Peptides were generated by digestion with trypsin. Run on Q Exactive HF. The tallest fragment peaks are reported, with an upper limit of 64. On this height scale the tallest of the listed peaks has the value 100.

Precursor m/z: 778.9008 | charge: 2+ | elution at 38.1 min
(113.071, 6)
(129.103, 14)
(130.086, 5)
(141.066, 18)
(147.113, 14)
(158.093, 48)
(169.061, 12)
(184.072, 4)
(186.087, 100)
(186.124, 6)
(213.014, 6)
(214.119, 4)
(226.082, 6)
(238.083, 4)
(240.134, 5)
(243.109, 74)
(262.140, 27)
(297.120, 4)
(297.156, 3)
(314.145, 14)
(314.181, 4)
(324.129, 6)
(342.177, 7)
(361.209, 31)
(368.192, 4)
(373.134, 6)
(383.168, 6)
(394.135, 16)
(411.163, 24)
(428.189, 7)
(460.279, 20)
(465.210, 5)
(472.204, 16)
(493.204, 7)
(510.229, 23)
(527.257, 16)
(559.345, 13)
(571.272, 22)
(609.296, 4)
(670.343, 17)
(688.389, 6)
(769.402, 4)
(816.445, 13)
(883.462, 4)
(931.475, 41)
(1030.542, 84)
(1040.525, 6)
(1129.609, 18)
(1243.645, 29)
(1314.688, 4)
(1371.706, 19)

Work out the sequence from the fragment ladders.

For precursor m/z 778.9008 and charge 2+: neutral mass 1555.787 Da.

y series, C-terminal residue first, counted from water plus a proton (19.018):
y1 147.113: +128.095 = K
y2 262.140: +115.027 = D
y3 361.209: +99.069 = V
y4 460.279: +99.070 = V
y5 559.345: +99.066 = V
y6 688.389: +129.044 = E
y7 816.445: +128.056 = Q
y8 931.475: +115.030 = D
y9 1030.542: +99.067 = V
y10 1129.609: +99.067 = V
y11 1243.645: +114.036 = N
y12 1314.688: +71.043 = A
y13 1371.706: +57.018 = G
Difference between MH+ and the last y ion: 185.09 = possibly A + N, or G + Q (order not shown)

b ions read from the N-terminal end; the starting point is a proton (1.007):
b2 186.087: +185.080 = possibly A + N, or G + Q (order not shown)
b3 243.109: +57.022 = G
b4 314.145: +71.036 = A
b5 428.189: +114.044 = N
b6 527.257: +99.068 = V

That gives [gap 185.080]GANVVDQEVVVDK; these steps do not settle the rest.

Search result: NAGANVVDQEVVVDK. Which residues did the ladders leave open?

NA weighs 185.080, for the gap of 185.080.
The whole peptide comes to 1555.784 Da, against 1555.787 measured.

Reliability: 99%
Interpreted peaks: 186.087: b2, 1030.542: y9, 243.109: b3, 158.093: a2, 931.475: y8, 361.209: y3, 1243.645: y11, 262.140: y2, 411.163: b5-NH3, 510.229: b6-NH3, 460.279: y4, 1371.706: y13, 1129.609: y10, 472.204: VDQE internal, 527.257: b6, 147.113: y1, 314.145: b4, 129.103: y1-H2O, 816.445: y7, 559.345: y5, 169.061: b2-NH3, 342.177: GANV internal, 428.189: b5, 226.082: b3-NH3, 186.124: NV-CO internal, 373.134: DQE internal, 688.389: y6, 130.086: y1-NH3, 214.119: NV internal, 1314.688: y12, 609.296: b7-NH3, 297.120: b4-NH3